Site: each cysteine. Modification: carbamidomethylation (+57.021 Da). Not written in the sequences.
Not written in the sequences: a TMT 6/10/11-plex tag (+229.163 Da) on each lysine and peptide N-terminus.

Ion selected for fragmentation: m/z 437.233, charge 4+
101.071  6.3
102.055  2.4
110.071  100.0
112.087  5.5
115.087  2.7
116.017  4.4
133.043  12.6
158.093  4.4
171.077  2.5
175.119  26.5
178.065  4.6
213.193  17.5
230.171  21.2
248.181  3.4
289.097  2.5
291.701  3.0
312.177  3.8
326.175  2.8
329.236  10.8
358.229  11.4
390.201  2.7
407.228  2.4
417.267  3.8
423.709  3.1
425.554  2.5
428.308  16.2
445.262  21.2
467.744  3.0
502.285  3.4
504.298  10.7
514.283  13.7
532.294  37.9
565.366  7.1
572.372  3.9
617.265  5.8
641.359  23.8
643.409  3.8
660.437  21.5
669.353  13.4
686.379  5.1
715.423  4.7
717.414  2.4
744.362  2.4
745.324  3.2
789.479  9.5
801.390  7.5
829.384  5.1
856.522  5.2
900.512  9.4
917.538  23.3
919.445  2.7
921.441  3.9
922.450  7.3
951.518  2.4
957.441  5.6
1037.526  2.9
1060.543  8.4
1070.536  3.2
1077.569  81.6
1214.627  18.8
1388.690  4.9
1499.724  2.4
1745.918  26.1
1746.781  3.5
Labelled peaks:
- 175.119: y1
- 660.437: y4
- 789.479: y5
- 917.538: y6
- 1077.569: y7
- 1214.627: y8
- 1388.690: y10
- 358.229: b1
- 445.262: b2
- 532.294: b3
- 669.353: b4
- 829.384: b5
- 957.441: b6
- 158.093: y1-17
- 572.372: y3-17
- 643.409: y4-17
- 900.512: y6-17
- 1060.543: y7-17
- 514.283: b3-18
- 326.175: b4-18^2+
- 417.267: a2
- 504.298: a3
- 641.359: a4
- 801.390: a5
- 1745.918: p
- 289.097: int. CQ
- 101.071: Imm-Q
- 102.055: Imm-E
- 110.071: Imm-H
- 112.087: Imm-R-17
- 133.043: Imm-C(cam)
- 230.171: whole tag
Candidate peptides:
1. QSSHCQEAGKR: 99%
Modified residues: only the fixed ones; Chemical formula: C65[13C]8H122N22[15N]2O23S; Intensity explained: 79%; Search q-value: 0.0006; Stretches of unproven order: A8-K10

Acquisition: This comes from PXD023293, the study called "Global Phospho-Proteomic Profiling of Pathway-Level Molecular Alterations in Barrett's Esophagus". organism=Homo sapiens. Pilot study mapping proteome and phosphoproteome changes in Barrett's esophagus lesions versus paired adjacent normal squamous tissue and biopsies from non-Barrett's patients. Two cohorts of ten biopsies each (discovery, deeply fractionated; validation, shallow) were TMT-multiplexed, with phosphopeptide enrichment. Sample details: material: esophageal biopsy; multiplexed: Barrett's esophagus, paired adjacent normal and non-Barrett's control biopsies. The digestion used trypsin. Spectra were acquired on Q Exactive HF-X. Note that fragments of known charge are reported as if singly charged.